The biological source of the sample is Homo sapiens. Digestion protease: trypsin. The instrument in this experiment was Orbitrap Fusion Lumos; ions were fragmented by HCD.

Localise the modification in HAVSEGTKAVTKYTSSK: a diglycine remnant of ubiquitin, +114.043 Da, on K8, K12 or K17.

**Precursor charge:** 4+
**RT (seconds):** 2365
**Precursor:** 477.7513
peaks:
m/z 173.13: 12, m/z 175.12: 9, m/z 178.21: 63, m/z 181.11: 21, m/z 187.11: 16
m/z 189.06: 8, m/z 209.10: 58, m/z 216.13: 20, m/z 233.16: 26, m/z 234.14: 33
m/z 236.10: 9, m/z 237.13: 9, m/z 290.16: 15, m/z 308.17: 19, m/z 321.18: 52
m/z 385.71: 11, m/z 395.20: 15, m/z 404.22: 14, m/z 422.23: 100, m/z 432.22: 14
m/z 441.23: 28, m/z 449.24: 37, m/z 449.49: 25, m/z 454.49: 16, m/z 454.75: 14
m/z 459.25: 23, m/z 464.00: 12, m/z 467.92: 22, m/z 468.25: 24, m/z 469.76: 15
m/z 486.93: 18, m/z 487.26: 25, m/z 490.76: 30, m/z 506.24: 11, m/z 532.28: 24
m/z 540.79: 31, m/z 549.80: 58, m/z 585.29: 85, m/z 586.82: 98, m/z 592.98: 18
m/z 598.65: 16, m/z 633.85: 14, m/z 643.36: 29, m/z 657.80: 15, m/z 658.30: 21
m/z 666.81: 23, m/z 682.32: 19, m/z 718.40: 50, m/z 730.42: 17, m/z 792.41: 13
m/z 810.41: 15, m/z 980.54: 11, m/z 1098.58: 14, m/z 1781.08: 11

The peptide is HAVSEGTKAVTK[+114.0429]YTSSK, with the modification on K12. The ion evidence from b9(2+) at 441.23, b10(2+) at 490.76 and y9(2+) at 549.80 matches a modified K12 and not a modification on K8. K12 fits y3 at 321.18, y4 at 422.23 and y5 at 585.29; the alternative, K17, fails to.

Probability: 99%
Explained peaks:
a2	181.11
internal VS	187.11
b2	209.10
y2-H2O	216.13
y2	234.14
b3-H2O	290.16
b3	308.17
y3	321.18
b4	395.20
y4-H2O	404.22
y4	422.23
b9-H2O(2+)	432.22
b9(2+)	441.23
b10(2+)	490.76
b11-H2O(2+)	532.28
y9-H2O(2+)	540.79
y9(2+)	549.80
y5	585.29
b7	682.32
b8	810.41
y9	1098.58